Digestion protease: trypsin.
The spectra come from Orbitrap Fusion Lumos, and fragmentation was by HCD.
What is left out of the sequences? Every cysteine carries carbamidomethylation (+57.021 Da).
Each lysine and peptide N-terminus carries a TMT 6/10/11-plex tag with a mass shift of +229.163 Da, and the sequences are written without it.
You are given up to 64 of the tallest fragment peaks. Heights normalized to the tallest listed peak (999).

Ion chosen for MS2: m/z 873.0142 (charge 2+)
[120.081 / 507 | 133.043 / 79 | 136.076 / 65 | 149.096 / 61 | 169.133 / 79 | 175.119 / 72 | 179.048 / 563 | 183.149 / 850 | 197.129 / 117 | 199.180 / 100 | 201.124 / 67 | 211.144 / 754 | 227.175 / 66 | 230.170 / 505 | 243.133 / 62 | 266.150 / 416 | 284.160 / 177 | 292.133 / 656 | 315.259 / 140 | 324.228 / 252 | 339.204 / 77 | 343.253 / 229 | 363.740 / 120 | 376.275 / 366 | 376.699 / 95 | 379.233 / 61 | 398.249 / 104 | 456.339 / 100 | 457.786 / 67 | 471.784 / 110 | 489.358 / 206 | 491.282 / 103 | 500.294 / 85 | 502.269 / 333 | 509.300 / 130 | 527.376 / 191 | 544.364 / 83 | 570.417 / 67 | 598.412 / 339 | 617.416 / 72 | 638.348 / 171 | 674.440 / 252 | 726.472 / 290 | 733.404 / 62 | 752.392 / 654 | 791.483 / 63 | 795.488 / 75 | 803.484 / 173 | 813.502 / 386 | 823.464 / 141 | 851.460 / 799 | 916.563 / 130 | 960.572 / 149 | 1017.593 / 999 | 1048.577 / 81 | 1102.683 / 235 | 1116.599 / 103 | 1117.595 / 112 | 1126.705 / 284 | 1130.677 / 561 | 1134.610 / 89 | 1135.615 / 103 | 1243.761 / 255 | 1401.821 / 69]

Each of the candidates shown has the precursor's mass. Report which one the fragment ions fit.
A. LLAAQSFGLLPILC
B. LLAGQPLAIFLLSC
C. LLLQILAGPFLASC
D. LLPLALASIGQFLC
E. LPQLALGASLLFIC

A.

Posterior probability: 0.99
Ion assignments: [(120.081, "imm(F)"), (133.043, "imm(C(cam))"), (179.048, "y1+"), (230.170, "tag ion"), (292.133, "y2+"), (315.259, "a1+"), (324.228, "internal LLP"), (343.253, "b1+"), (456.339, "b2+"), (502.269, "y4+"), (527.376, "b3+"), (570.417, "a4+"), (598.412, "b4+"), (726.472, "b5+"), (795.488, "b6-H2O+"), (813.502, "b6+"), (960.572, "b7+"), (1017.593, "b8+"), (1102.683, "a9+"), (1130.677, "b9+"), (1243.761, "b10+")]